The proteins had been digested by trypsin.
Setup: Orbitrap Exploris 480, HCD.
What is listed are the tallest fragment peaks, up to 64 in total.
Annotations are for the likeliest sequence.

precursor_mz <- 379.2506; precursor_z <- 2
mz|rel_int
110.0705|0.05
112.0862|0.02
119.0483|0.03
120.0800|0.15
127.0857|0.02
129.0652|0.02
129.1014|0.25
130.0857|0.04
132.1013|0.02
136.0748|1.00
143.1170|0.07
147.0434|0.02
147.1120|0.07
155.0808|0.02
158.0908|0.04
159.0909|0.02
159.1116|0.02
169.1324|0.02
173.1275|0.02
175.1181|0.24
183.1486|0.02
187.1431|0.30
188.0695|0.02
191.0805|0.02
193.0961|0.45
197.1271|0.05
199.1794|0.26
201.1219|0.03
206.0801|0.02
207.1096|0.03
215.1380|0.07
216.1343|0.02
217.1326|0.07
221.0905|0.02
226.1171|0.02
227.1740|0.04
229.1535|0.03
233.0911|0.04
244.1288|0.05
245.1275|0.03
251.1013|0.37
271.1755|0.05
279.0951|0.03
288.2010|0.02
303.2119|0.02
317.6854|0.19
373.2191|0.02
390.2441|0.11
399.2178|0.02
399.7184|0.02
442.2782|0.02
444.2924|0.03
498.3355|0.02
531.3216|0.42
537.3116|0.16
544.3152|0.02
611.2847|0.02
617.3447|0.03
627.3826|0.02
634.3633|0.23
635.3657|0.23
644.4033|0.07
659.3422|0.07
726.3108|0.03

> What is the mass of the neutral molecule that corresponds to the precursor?
Applying (m/z − 1.00728) × 2 yields 756.487 Da.

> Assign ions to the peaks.
175.1181 y1 +R | 288.2010 y2 +L | 444.2924 y4 +GV | 531.3216 y5 +S | 644.4033 y6 +I | 227.1740 b2 +LI | 158.0908 y1-NH3 | 271.1755 y2-NH3 | 627.3826 y6-NH3 | 199.1794 a2 | 112.0862 immonium R-NH3

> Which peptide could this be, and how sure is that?
LISGVLR - 0.95

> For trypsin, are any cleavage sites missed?
None present.

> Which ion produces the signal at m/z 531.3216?
The peak at m/z 531.3216 is the ion y5, which here means the last 5 residues (SGVLR), charge 1+.